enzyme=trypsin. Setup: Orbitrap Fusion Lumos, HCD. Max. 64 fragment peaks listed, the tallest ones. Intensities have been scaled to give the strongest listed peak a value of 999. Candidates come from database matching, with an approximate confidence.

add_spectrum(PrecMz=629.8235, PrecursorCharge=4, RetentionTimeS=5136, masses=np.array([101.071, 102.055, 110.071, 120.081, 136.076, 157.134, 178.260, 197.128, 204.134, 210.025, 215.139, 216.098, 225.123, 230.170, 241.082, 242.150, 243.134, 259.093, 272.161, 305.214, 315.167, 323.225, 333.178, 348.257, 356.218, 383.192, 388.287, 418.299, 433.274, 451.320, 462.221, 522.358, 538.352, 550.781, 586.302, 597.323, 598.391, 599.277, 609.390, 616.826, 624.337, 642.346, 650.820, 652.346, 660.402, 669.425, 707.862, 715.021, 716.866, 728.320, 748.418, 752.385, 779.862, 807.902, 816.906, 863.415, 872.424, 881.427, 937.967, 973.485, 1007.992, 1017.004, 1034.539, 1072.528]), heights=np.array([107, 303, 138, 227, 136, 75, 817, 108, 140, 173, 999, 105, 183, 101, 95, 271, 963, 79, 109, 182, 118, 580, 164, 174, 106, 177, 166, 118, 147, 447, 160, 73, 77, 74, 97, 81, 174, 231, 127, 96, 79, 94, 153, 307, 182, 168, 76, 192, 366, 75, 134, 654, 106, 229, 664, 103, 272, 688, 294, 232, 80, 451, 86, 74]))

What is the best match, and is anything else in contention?
LELQSALEEAEASLEHEEGK[+304.2071]
Estimated confidence: 99%

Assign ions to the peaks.
101.071 = Imm-Q, 102.055 = Imm-E, 110.071 = Imm-H, 215.139 = a2, 216.098 = QS internal, 225.123 = b2-H2O, 241.082 = EE-H2O internal, 242.150 = LQ internal, 243.134 = b2, 259.093 = EE internal, 272.161 = SAL internal, 305.214 = cleaved tag, 356.218 = b3, 451.320 = y1, 616.826 = y8^2, 624.337 = b6-H2O, 642.346 = b6, 652.346 = y9^2, 707.862 = y10-H2O^2, 716.866 = y10^2, 748.418 = y4-H2O, 752.385 = y11^2, 807.902 = y12-H2O^2, 816.906 = y12^2, 872.424 = y13-H2O^2, 881.427 = y13^2, 937.967 = y14^2, 973.485 = y15^2, 1007.992 = y16-H2O^2, 1017.004 = y16^2, 1072.528 = y17-NH3^2

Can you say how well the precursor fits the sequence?
Calculation gives m/z 629.8226, hence an error of +1.4 ppm.

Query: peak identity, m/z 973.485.
m/z 973.485 is y15^2: the last 15 residues (ALEEAEASLEHEEGK), charge 2+.

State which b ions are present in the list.
b2, b3 and b6.

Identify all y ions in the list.
y1, y8, y9, y10, y11, y12, y13, y14, y15 and y16.